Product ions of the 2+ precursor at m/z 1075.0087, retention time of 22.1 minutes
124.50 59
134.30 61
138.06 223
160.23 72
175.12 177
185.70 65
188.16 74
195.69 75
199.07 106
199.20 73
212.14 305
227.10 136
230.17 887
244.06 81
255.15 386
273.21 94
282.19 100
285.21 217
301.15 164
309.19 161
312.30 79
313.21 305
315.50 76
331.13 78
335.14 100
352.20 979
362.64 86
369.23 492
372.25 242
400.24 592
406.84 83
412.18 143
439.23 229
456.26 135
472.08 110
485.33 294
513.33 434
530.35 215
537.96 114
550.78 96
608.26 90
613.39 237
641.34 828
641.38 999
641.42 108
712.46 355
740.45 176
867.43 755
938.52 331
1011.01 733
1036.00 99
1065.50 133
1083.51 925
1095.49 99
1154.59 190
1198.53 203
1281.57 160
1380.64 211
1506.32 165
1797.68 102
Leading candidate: [TMT6plex]-M[Oxidation]SLQVM[Oxidation]DSEPEGQSPPR
Certainty: 0.90
Mods: a TMT 6/10/11-plex tag on the N-terminus, oxidation on M1 and oxidation on M6 | Formula: C85[13C]4H146N23[15N]O33S2 | Calculated mass: 2148.0030 Da | Explained intensity: 58% | Cleavages seen: 7 of 16 | Protein's organism: Rattus norvegicus | Observed mass: 2148.003 Da
Fragment annotation: b4-CH4SO+ at 641.38; y3-NH3+ at 352.20; y10+ at 1083.51; cleaved tag at 230.17; y6+ at 641.34; y8+ at 867.43; b2-CH4SO+ at 400.24; y3+ at 369.23; b3-CH4SO+ at 513.33; y2-NH3+ at 255.15; y4-NH3+ at 439.23; y13-CH4SO+ at 1380.64; y11+ at 1198.53; y1+ at 175.12; b5-CH4SO+ at 740.45; y12-CH4SO+ at 1281.57; int(PEGQ) at 412.18; y4+ at 456.26; y10-H2O+ at 1065.50

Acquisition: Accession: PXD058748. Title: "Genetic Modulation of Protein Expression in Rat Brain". The material is from Rattus norvegicus. Experimental condition: material: whole brain. Protein digestion was performed with trypsin. The spectra come from Orbitrap Fusion, and fragmentation was by HCD.